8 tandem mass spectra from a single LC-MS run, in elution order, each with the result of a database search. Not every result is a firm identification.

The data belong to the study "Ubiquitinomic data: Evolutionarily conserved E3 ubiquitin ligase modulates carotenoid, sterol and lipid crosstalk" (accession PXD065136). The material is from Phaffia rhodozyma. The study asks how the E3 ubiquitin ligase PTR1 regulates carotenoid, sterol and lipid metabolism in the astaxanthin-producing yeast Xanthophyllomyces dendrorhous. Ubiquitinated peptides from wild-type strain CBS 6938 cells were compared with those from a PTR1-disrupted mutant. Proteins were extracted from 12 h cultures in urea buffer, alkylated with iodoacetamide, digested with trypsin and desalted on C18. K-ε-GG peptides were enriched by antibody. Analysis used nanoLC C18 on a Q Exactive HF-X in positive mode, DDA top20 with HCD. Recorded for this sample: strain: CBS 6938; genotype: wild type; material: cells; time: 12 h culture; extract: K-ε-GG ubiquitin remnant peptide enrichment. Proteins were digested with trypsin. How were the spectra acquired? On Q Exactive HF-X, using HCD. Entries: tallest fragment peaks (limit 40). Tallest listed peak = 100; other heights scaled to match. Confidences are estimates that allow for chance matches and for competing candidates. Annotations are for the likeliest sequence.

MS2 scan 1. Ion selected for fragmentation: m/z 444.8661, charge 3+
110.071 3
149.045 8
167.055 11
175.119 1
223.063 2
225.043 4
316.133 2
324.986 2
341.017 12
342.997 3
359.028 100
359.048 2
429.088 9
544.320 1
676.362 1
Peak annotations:
- 175.119: y1 +R
- 110.071: imm H
Best match: HNYNHNQSYR
Confidence: 60%

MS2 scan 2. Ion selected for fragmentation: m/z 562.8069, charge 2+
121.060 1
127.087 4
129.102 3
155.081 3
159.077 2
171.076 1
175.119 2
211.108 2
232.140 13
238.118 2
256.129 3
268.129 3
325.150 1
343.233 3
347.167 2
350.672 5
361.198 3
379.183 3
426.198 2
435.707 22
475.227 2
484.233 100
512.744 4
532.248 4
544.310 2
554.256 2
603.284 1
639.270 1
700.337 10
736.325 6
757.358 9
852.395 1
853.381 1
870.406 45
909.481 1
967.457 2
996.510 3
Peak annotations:
- 175.119: y1 +R
- 554.256: y4 +EYS
- 909.481: y6 +LK(+114.04)
- 996.510: y7 +S
Best match: KSLK(+114.04)EYSR
Confidence: 90%
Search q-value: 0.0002

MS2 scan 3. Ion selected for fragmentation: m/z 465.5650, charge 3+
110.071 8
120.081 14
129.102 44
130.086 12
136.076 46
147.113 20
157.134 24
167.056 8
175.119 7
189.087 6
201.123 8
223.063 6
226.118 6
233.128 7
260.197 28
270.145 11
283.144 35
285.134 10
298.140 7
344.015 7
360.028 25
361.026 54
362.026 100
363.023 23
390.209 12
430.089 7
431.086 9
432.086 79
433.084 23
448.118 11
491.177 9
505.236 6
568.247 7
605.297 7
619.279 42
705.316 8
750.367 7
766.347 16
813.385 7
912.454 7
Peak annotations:
- 147.113: y1 +K
- 260.197: y2 +I
- 750.367: y6
- 568.247: b10(2+)
- 129.102: y1-18
- 130.086: y1-17
- 189.087: a2
- 136.076: imm Y
Best match: TDKGDKPYDDIK
Confidence: 90%
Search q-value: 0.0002

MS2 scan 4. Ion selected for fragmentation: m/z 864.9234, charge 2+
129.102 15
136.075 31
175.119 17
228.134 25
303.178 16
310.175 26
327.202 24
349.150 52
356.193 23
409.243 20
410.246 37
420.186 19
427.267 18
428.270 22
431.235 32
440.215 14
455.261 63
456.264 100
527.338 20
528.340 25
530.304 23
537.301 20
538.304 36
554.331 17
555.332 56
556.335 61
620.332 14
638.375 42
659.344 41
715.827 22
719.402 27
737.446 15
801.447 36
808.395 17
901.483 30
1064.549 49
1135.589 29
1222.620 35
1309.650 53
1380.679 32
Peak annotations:
- 175.119: y1 +R
- 303.178: y2 +Q
- 431.235: y3 +Q
- 530.304: y4 +V
- 659.344: y5 +E
- 901.483: y6 +K(+114.04)
- 1064.549: y7 +Y
- 1135.589: y8 +A
- 1222.620: y9 +S
- 1309.650: y10 +S
- 1380.679: y11 +A
- 349.150: b3 +YGQ
- 420.186: b4 +A
- 356.193: VQQ internal
- 136.075: imm Y
Best match: YGQASSAYK(+114.04)EVQQR
Confidence: 99%
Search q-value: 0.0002

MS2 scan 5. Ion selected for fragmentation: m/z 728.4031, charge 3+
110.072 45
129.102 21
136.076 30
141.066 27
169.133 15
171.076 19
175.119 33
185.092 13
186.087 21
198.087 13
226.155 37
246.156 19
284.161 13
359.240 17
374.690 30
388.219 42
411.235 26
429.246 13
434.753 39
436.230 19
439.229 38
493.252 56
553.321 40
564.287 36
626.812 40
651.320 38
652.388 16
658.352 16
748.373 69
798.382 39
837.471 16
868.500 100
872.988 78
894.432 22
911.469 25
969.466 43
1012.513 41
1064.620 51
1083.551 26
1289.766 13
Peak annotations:
- 175.119: y1 +R
- 868.500: y8
- 434.753: y8(2+)
- 1064.620: y10 +PV
- 1289.766: y12 +PK
- 872.988: y16(2+)
- 439.229: b4
- 894.432: b8
- 658.352: b12(2+)
- 171.076: b2-18
- 284.161: b3-18
- 411.235: a4
- 110.072: imm H
Best match: STLHPEQTPKPVPGLNNVVR
Confidence: 90%
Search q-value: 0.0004

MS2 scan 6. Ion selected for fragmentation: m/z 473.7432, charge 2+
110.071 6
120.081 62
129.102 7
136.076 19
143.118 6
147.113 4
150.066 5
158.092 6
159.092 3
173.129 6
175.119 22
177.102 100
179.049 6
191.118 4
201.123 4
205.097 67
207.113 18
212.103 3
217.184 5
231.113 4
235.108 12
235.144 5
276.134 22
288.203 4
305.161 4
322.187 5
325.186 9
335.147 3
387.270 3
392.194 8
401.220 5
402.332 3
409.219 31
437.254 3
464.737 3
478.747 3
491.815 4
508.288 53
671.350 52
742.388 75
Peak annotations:
- 175.119: y1 +R
- 322.187: y2 +F
- 409.219: y3 +S
- 508.288: y4 +V
- 671.350: y5 +Y
- 742.388: y6 +A
- 205.097: b2 +GF
- 276.134: b3 +A
- 158.092: y1-17
- 305.161: y2-17
- 392.194: y3-17
- 177.102: a2
- 464.737: prec-18(2+)
- 207.113: AY-28 internal
- 235.108: AY internal
- 120.081: imm F
- 136.076: imm Y
Best match: GFAYVSFR
Confidence: 99%
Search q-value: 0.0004

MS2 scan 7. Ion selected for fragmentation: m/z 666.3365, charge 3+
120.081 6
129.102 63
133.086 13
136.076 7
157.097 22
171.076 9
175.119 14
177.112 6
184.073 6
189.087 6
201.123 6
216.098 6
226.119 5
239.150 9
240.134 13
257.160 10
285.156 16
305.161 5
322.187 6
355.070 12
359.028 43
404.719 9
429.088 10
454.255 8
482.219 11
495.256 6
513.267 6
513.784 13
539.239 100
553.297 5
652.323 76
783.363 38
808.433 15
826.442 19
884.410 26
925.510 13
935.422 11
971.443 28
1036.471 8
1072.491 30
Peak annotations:
- 175.119: y1 +R
- 322.187: y2 +F
- 482.219: y3 +C(+57.02)
- 539.239: y4 +G
- 652.323: y5 +L
- 783.363: y6 +M
- 884.410: y7 +T
- 971.443: y8 +S
- 1072.491: y9 +T
- 157.097: b2 +GV
- 285.156: b3 +Q
- 826.442: b9
- 925.510: b10 +V
- 513.784: b11(2+) +T
- 305.161: y2-17
- 808.433: b9-18
- 404.719: b9-18(2+)
- 454.255: b10-18(2+)
- 129.102: a2
- 257.160: a3
- 171.076: ST-18 internal
- 189.087: ST internal
- 201.123: TV internal
- 216.098: GAS internal
- 226.119: PGA internal
- 513.267: PGASTV internal
- 120.081: imm F
Best match: GVQKPGASTVTSTMLGC(+57.02)FR
Confidence: 99%
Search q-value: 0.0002

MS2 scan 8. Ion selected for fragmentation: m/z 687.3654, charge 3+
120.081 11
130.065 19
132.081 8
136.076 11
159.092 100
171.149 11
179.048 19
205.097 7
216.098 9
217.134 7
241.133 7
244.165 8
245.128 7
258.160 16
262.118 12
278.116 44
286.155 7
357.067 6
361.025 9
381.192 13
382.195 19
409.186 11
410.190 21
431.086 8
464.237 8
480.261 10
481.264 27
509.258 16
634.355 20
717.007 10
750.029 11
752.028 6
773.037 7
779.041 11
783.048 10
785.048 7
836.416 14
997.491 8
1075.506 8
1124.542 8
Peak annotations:
- 634.355: y6
- 836.416: y8 +SD
- 410.190: y8-17(2+)
- 120.081: imm F
Best match: LGANPK(+114.04)TAPFLSDPTFAAK
Confidence: 60%